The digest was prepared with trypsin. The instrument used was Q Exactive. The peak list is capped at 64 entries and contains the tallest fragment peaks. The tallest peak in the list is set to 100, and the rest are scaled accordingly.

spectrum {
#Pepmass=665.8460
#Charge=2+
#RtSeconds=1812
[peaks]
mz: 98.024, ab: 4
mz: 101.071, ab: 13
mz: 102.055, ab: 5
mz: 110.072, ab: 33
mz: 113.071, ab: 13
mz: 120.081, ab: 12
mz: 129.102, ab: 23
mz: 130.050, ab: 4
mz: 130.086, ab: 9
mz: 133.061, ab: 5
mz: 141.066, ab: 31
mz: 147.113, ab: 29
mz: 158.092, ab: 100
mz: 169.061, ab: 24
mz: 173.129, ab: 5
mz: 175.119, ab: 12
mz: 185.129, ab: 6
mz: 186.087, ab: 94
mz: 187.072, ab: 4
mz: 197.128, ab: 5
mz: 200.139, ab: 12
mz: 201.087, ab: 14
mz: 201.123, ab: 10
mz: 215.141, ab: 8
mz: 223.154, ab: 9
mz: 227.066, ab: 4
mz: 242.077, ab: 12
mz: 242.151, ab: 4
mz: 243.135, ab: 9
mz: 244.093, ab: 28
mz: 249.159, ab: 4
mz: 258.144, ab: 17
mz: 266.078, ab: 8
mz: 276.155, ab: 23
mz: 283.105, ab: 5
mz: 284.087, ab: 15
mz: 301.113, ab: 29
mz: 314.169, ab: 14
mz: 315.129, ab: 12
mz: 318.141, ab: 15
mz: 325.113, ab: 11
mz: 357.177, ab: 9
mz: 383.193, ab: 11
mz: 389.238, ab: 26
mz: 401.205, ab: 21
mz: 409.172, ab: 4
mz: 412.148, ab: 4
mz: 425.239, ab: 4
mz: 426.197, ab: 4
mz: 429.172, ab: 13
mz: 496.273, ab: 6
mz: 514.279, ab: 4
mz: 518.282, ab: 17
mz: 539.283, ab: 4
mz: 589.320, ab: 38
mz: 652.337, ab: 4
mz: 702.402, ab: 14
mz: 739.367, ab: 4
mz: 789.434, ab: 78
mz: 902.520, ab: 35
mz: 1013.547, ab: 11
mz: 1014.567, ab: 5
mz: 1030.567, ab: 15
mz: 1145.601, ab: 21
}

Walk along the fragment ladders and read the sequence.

The neutral mass calculated from the precursor m/z 665.8460 and charge 2+ is 1329.677 Da.

The y series goes from the C-terminus, and its starting value is water plus a proton (19.018):
y1 147.113: +128.095 = K
y2 276.155: +129.042 = E
y3 389.238: +113.083 = L/I
y4 518.282: +129.044 = E
y5 589.320: +71.038 = A
y6 702.402: +113.082 = L/I
y7 789.434: +87.032 = S
y8 902.520: +113.086 = L/I
y9 1030.567: +128.047 = Q
y10 1145.601: +115.034 = D
Gap between the last y ion and the whole peptide (MH+): 185.08 = a mass that would fit A + N, or G + Q

b series, reading in from the N-terminus, initial value a proton (1.007):
b2 186.087: +185.080 = a mass that would fit A + N, or G + Q
b3 301.113: +115.026 = D
b4 429.172: +128.059 = Q

These singly charged ions give only part of the sequence: <185.080>DQLSLAELEK. Any L could be I.

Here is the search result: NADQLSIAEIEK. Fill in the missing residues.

185.080 Da is NA, whose residues add up to 185.080.
Its calculated mass is 1329.678 Da, and the precursor gives 1329.677.

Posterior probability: 0.99
Fragment annotation: 101.071: immonium Q, 102.055: immonium E, 129.102: y1-H2O, 130.086: y1-NH3, 147.113: y1, 158.092: a2, 169.061: b2-NH3, 173.129: int LS-CO, 185.129: int IA, 186.087: b2, 187.072: int AD, 201.087: int AE, 201.123: int LS, 215.141: int EI-CO, 242.151: int QL, 243.135: int EI, 244.093: int DQ, 258.144: y2-H2O, 276.155: y2, 283.105: b3-H2O, 284.087: b3-NH3, 301.113: b3, 314.169: int IAE, 315.129: int ADQ, 357.177: int DQL, 389.238: y3, 401.205: int SIAE, 412.148: b4-NH3, 429.172: b4, 518.282: y4, 589.320: y5, 702.402: y6, 789.434: y7, 902.520: y8, 1013.547: y9-NH3, 1030.567: y9, 1145.601: y10